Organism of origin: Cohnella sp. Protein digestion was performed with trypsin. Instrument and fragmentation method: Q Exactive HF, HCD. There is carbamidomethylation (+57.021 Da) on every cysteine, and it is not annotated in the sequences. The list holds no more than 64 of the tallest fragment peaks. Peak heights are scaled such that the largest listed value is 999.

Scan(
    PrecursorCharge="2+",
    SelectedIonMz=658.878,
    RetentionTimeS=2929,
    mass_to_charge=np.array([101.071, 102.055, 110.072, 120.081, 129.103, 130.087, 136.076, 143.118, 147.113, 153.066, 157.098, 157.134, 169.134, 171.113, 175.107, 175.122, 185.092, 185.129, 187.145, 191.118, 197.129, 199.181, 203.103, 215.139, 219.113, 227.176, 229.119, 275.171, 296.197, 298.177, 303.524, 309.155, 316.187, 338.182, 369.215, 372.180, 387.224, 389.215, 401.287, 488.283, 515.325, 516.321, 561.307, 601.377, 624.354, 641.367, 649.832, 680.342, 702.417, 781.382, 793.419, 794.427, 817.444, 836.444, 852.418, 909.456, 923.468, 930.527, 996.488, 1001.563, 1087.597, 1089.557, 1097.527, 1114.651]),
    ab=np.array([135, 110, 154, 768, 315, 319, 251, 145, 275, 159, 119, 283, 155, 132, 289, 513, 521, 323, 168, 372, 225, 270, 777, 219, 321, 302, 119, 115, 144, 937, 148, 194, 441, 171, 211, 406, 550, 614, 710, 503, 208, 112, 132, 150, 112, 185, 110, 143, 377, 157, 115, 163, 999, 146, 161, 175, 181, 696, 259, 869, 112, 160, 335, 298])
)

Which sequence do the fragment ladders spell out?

Converting the precursor at m/z 658.878 (2+) to neutral mass gives 1315.741 Da.

y series | from C-terminus | start H2O + H+ (19.018):
y1 147.113: +128.095 = K
y2 275.171: +128.058 = Q
y3 389.215: +114.044 = N
y4 488.283: +99.068 = V
y6 702.417: +214.134 = a gap that fits L/I + T (order open)
y7 817.444: +115.027 = D
y8 930.527: +113.083 = L/I
y9 1001.563: +71.036 = A
y10 1114.651: +113.088 = L/I
From the last y ion up to MH+: 202.10 = perhaps T + T

Series: b; read from: N-terminus; start: a proton (1.007):
b2 203.103: +202.096 = a gap that fits A + M, or T + T (order open)
b3 316.187: +113.084 = L/I
b4 387.224: +71.037 = A

Result: [202.096]LALD[214.134]VNQK, incomplete where a mass is shown. Mass does not tell L from I, so L stands for either.

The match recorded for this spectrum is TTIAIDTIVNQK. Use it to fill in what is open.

TT weighs 202.095, for the gap of 202.096.
TI weighs 214.132, for the gap of 214.134.
Total: 1315.735 Da calculated, 1315.741 Da from the precursor.

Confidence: 99%
Peaks accounted for: Imm-Q (101.071); y(1)-H2O (129.103); y(1)-NH3 (130.087); y(1) (147.113); IA-CO internal (157.134); a(2) (175.107); b(2)-H2O (185.092); IA internal (185.129); TI-CO internal (187.145); TI-H2O internal (197.129); b(2) (203.103); TI internal (215.139); ID internal (229.119); y(2) (275.171); b(3)-H2O (298.177); b(3) (316.187); b(4)-H2O (369.215); b(4) (387.224); y(3) (389.215); y(4) (488.283); y(6) (702.417); y(7) (817.444); y(8) (930.527); y(9) (1001.563); y(10) (1114.651)